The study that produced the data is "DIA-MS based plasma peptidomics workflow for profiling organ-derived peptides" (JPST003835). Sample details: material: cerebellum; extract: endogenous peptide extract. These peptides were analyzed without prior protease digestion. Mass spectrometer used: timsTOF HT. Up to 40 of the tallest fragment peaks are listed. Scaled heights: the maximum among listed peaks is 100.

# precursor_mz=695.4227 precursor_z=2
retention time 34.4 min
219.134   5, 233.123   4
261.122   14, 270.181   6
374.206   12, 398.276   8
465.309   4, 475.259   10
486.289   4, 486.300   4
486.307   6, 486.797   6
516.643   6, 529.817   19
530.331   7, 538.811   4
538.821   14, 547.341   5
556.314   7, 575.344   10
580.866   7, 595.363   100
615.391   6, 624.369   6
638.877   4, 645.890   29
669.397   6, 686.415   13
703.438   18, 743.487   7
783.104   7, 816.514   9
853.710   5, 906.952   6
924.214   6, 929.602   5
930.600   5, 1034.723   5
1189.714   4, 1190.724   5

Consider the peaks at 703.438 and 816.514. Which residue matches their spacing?
Here the gap is 113.076, a match for leucine or isoleucine (L/I) with its residue mass of 113.084.

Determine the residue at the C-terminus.
L/I, that is, leucine or isoleucine.

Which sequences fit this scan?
{"VTPYILKKLDSI": "very strong"}

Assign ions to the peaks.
{"y2": 219.134, "int(PY)": 261.122, "a3": 270.181, "int(PYI)": 374.206, "y8++": 465.309, "b5-H2O": 556.314, "y5": 575.344, "y10++": 595.363, "int(PYILK)": 615.391, "y11++": 645.890, "b6-H2O": 669.397, "prec-H2O++": 686.415, "y6": 703.438, "int(PYILKK)": 743.487, "y7": 816.514, "y8": 929.602, "y8 isotope": 930.600, "y10": 1189.714, "y10 isotope": 1190.724}

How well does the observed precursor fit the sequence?
Referenced to the computed m/z of 695.4212, the error is +2.1 ppm.

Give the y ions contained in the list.
y2, y5, y6, y7, y8, y10 and y11.